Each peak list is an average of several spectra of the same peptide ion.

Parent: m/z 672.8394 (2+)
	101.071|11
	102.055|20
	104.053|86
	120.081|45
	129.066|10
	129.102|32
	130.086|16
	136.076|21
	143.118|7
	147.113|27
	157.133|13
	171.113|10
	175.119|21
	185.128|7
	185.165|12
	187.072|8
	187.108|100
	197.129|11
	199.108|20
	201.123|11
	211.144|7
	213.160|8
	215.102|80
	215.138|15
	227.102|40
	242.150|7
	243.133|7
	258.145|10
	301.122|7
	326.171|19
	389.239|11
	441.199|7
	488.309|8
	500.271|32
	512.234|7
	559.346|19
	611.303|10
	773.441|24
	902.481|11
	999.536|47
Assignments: 187.108 -> a2 | 104.053 -> imm(M) | 215.102 -> b2 | 999.536 -> y9 | 227.102 -> internal-PE | 129.102 -> y1-H2O | 500.271 -> y9^2 | 147.113 -> y1 | 773.441 -> y7 | 102.055 -> imm(E) | 199.108 -> internal-PE-CO | 559.346 -> y5 | 326.171 -> internal-PEV | 130.086 -> y1-NH3 | 215.138 -> internal-LE-CO | 185.165 -> internal-VL-CO | 389.239 -> y3 | 902.481 -> y8 | 171.113 -> internal-AV | 611.303 -> internal-PEVN[+0.9840]AV | 258.145 -> y2-H2O | 488.309 -> y4 | 187.072 -> internal-N[+0.9840]A | 213.160 -> internal-VL | 512.234 -> internal-PEVN[+0.9840]A | 441.199 -> internal-PEVN[+0.9840] | 143.118 -> internal-AV-CO | 243.133 -> internal-LE
Likeliest peptide: DVMPEVN[+0.9840]AVLEK
Probability correct: 99%
Could also be: -
Modified residues: deamidation on N7 | Formula: C58H97N13O21S | Theoretical neutral mass: 1343.6643 Da | Matched intensity: 80%

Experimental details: The sample under study is from Escherichia coli. How were the ions fragmented? By HCD.